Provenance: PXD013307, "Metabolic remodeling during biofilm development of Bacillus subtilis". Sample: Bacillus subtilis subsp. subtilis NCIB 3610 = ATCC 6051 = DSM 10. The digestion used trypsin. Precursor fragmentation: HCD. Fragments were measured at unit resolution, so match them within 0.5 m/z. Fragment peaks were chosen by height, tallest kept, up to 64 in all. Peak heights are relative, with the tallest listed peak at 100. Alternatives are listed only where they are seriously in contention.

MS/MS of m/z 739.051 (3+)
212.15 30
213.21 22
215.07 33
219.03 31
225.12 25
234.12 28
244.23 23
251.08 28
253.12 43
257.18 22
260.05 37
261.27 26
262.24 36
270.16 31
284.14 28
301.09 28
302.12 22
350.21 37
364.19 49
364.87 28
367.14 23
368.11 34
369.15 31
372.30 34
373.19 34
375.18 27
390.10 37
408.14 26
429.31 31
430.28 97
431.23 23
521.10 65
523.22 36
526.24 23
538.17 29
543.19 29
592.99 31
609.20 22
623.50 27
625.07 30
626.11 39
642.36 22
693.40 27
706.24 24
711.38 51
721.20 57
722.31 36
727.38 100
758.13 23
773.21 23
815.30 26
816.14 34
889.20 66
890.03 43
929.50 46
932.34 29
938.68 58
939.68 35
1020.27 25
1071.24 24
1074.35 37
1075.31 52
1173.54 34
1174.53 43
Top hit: DYLLHMVSDVISDPSLPVSK
Confidence in the match: high
Close rivals: nothing close
Modified residues: none | Calculated monoisotopic mass: 2214.1242 Da | Matched intensity: 24% | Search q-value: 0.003 | From protein: Plipastatin synthase subunit C (ppsC, P39847) | Protein's organism: Bacillus subtilis | Precursor neutral mass: 2214.131 Da | Residues the ladder does not order: D1-H5, V7-D9, S12-D13, P14-S15, P17-V18, S19-K20
Ions assigned: y7 = 727.38 | y4 = 430.28 | a3 = 364.19 | y9 = 929.50 | b9 = 1074.35 | b10 = 1173.54 | y5 = 543.19 | a2 = 251.08 | y2 = 234.12 | y4 M+1 = 431.23 | y5-NH3 = 526.24 | b6 = 773.21 | b5 = 642.36